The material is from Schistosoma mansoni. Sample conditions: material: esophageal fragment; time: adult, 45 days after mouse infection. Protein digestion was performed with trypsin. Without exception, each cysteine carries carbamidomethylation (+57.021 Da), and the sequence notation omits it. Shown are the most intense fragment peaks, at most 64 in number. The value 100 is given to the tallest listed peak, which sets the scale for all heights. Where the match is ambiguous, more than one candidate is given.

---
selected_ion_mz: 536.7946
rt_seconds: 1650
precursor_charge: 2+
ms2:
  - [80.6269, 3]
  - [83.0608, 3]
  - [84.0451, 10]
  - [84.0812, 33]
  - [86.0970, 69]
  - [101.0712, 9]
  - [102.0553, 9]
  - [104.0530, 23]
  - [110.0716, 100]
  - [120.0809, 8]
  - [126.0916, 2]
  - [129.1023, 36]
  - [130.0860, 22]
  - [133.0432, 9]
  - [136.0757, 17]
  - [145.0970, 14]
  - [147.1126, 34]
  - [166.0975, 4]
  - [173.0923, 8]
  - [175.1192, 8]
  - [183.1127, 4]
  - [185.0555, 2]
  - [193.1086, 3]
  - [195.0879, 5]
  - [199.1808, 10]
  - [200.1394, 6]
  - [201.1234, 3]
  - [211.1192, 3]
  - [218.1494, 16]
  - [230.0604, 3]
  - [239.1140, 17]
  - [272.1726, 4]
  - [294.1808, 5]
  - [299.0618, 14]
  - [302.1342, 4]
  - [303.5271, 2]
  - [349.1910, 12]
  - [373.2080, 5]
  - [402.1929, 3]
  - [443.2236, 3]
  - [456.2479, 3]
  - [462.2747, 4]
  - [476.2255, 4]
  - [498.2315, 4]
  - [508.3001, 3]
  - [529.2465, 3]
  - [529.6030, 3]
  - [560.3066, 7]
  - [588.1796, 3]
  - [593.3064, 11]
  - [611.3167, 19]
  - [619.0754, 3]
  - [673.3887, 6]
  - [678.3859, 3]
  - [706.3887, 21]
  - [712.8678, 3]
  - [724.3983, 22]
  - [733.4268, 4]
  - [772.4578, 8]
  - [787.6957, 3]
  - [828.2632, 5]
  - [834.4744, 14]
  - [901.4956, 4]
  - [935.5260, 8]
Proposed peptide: HTTTGLIMAK (confidence 0.99)
Elemental formula: C46H81N13O14S
Calculated monoisotopic mass: 1071.5747 Da
Mass error: -0.0 ppm
Explained intensity: 68%
Bonds covered: 8 of 9
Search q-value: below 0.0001
Protein's organism: Schistosoma mansoni
Neutral mass: 1071.575 Da
Fragment annotation: {"K-NH3 immonium": 84.0812, "L/I immonium": 86.0970, "M immonium": 104.0530, "H immonium": 110.0716, "y1-H2O": 129.1023, "y1-NH3": 130.0860, "y1": 147.1126, "y2-H2O": 200.1394, "y2-NH3": 201.1234, "a2": 211.1192, "y2": 218.1494, "b2": 239.1140, "y3": 349.1910, "TTGL internal": 373.2080, "y4": 462.2747, "b5": 498.2315, "b6-H2O": 593.3064, "b6": 611.3167, "b7-H2O": 706.3887, "b7": 724.3983, "y7": 733.4268, "y8": 834.4744, "y9": 935.5260}